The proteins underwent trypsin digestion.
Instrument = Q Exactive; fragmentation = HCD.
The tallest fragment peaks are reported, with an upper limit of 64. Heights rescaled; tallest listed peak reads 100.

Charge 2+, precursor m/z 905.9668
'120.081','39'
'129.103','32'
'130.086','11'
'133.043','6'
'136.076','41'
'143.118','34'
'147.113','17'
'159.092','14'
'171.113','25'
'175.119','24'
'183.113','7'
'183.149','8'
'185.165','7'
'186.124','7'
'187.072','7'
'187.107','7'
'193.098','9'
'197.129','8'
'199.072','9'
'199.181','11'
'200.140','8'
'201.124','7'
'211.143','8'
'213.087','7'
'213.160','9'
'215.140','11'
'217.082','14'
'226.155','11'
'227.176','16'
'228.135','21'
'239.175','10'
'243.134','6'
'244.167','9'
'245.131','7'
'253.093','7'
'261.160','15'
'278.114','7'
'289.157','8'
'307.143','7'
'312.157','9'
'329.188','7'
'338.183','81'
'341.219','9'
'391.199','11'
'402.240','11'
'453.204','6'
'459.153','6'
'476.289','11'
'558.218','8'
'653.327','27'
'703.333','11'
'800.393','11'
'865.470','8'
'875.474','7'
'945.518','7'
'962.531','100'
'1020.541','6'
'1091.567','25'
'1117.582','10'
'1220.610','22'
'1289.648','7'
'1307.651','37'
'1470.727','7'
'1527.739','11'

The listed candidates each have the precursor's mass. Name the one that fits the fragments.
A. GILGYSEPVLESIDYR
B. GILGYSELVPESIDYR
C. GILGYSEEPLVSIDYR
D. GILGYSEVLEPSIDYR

C, GILGYSEEPLVSIDYR. Matched b and y fragment ions: 11 for A, 11 for B, 13 for C and 11 for D.

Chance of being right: 0.99
Identified fragments: 136.076 immonium Y, 143.118 a2, 171.113 b2, 175.119 y1, 183.113 internal SI-H2O, 183.149 internal PL-CO, 185.165 internal LV-CO, 187.107 internal VS, 199.072 internal SE-H2O, 199.181 internal IL-CO, 201.124 internal SI, 211.143 internal PL, 213.160 internal LV, 217.082 internal SE, 227.176 internal IL, 338.183 y2, 341.219 b4, 453.204 y3, 653.327 y5, 865.470 y7, 962.531 y8, 1091.567 y9, 1220.610 y10, 1289.648 y11-H2O, 1307.651 y11, 1470.727 y12, 1527.739 y13